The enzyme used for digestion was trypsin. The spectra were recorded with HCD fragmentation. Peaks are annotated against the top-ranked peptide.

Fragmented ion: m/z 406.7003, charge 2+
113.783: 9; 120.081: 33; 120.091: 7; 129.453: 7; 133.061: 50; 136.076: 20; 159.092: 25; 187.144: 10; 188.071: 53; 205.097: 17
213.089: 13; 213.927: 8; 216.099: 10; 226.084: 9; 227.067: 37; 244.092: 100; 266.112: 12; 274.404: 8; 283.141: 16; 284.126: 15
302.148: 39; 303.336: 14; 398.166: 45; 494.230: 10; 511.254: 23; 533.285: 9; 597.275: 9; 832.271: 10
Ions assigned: 205.097 (y1 +W), 302.148 (y2 +P), 213.089 (b2 +DP), 284.126 (b3 +A), 398.166 (b4 +N), 511.254 (b5 +I), 266.112 (b3-H2O), 494.230 (b5-NH3), 283.141 (int. PAN), 159.092 (immonium W)
First choice: DPANIPW
Assignment confidence: 0.50
Next best: DPANLPW (confidence 0.50)